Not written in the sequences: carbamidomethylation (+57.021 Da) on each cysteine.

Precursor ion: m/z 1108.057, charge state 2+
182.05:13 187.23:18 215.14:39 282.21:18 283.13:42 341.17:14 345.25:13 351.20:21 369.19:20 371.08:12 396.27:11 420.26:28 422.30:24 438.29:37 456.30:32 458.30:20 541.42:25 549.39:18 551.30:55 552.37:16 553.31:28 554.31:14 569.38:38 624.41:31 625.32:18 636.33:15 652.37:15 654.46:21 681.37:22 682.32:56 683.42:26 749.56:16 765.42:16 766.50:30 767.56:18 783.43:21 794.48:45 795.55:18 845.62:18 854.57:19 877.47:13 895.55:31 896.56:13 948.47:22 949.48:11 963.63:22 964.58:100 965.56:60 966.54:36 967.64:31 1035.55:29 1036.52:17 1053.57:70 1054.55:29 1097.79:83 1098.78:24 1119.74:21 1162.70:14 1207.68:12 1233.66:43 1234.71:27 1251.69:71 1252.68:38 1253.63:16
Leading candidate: GNLHMAGLTASPTPPSSSIITY
Posterior probability: 99%
Competing matches: none
Matched intensity: 48% | Cleavages seen: 12 of 21 | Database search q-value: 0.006 | Taxon: Homo sapiens | Precursor neutral mass: 2214.099 Da | Cleavage: one end was not made by the enzyme | Residues the ladder does not order: G1-H4, A10-S11, P12-T13, P14-S16, S17-I19
Matched peaks:
182.05: y1
283.13: y2
396.27: y3
683.42: y6
964.58: y9
1162.70: y11
422.30: b4
553.31: b5
624.41: b6
681.37: b7
794.48: b8
895.55: b9
1053.57: b11
1251.69: b13
877.47: b9-18
948.47: b10-18
1035.55: b11-18
1233.66: b13-18
766.50: a8
554.31: b5 isotope
795.55: b8 isotope
896.56: b9 isotope
965.56: y9 isotope
1054.55: b11 isotope
1234.71: b13-18 isotope
1252.68: b13 isotope

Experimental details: The sample derives from Homo sapiens. The proteins were cleaved with trypsin. Acquisition instrument: Orbitrap Fusion Lumos. Fragment tolerance: 0.5 m/z.